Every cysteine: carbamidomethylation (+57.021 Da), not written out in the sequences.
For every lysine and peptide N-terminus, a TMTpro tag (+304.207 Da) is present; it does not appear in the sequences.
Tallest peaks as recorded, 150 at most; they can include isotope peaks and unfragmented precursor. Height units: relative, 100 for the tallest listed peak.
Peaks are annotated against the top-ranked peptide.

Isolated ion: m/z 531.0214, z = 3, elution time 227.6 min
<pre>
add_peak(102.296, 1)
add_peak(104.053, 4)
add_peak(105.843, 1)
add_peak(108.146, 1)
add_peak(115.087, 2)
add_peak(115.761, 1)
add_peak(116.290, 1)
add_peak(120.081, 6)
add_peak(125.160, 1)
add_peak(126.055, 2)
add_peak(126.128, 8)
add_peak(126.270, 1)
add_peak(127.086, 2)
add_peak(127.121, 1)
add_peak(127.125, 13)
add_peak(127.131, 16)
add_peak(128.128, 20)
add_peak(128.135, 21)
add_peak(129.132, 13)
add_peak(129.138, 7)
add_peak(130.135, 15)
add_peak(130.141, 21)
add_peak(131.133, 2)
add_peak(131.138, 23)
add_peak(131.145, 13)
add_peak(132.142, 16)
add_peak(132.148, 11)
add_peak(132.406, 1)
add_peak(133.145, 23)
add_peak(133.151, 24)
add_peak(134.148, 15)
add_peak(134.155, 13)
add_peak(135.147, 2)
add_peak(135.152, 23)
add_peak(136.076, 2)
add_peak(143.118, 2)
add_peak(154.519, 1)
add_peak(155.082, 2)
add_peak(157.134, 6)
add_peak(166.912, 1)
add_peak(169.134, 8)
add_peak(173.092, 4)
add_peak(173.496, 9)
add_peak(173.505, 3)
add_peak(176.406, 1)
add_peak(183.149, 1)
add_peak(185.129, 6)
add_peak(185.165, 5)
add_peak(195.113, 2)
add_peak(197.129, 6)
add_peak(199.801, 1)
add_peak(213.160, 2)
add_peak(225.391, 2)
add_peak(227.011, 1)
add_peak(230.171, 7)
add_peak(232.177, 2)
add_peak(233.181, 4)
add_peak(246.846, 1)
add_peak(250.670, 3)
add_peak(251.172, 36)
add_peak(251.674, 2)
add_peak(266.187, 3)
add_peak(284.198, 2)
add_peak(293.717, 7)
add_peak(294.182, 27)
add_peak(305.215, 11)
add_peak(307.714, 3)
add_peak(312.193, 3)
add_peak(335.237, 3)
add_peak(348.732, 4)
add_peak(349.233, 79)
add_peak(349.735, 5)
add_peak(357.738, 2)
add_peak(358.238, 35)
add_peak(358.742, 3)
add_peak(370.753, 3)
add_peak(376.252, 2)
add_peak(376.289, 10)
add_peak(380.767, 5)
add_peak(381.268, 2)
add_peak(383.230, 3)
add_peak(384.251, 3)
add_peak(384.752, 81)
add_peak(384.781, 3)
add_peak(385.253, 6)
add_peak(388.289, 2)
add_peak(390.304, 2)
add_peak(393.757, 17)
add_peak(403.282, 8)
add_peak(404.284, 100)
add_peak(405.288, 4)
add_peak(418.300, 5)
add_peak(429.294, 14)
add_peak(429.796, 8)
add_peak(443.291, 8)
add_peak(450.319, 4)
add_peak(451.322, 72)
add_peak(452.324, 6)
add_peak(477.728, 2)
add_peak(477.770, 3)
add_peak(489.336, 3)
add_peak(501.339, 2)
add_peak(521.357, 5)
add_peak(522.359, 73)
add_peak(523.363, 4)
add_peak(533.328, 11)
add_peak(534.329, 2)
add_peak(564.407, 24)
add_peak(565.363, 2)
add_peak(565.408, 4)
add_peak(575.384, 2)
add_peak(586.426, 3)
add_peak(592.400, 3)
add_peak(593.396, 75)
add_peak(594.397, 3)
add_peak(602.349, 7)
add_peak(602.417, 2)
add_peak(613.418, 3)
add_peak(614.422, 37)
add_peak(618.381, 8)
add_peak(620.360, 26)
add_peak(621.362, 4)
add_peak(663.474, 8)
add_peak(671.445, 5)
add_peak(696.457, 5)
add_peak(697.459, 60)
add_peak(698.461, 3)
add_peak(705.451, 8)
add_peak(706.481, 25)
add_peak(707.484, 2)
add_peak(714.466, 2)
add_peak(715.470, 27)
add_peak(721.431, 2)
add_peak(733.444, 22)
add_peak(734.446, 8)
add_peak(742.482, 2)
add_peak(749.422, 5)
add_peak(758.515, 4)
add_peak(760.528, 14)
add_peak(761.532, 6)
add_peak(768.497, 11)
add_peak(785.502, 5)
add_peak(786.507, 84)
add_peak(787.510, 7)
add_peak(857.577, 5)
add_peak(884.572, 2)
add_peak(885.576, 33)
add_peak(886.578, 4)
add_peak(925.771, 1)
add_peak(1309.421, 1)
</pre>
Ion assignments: y1 = 451.322, y2 = 522.359, y3 = 593.396, y4 = 706.481, y5++ = 403.282, b1 = 404.284, b2 = 501.339, b3 = 614.422, b4 = 715.470, b5 = 786.507, b6 = 885.576, y3-H2O = 575.384, b4-H2O = 697.459, b5-H2O = 768.497, a1 = 376.289, a3 = 586.426, a5 = 758.515, a6 = 857.577, internal TA-H2O = 155.082, internal IA-CO = 157.134, internal TA = 173.092, internal IA = 185.129, internal VI-CO = 185.165, internal VI = 213.160, internal AVI = 284.198, internal PIT-H2O = 294.182, internal PIT = 312.193, internal PITA = 383.230, tag ion = 305.215, tag reporter = 126.128, tag reporter = 127.121, tag reporter = 127.125, tag reporter = 127.131, tag reporter = 128.128, tag reporter = 128.135, tag reporter = 129.132, tag reporter = 129.138, tag reporter = 130.135, tag reporter = 130.141, tag reporter = 131.133, tag reporter = 131.138, tag reporter = 131.145, tag reporter = 132.142, tag reporter = 132.148, tag reporter = 133.145, tag reporter = 133.151, tag reporter = 134.148, tag reporter = 134.155, tag reporter = 135.147, tag reporter = 135.152, b1 iso1 = 405.288, y1 iso1 = 452.324, y2 iso1 = 523.363, y3 iso1 = 594.397, b4-H2O iso1 = 698.461, y4 iso1 = 707.484, b5 iso1 = 787.510, b6 iso1 = 886.578
Interpretation: VPITAVIAAK 99%
PTMs: only the fixed ones; Matched intensity: 62%; Protein match: Tripeptidyl-peptidase 2 (Tpp2, Q64514); Organism: Mus musculus; Observed mass: 1590.042 Da

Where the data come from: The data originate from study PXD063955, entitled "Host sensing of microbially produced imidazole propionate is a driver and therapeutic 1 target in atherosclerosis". Taxon: Mus musculus. The digest was prepared with trypsin. Fragmentation: HCD; instrument: Orbitrap Fusion.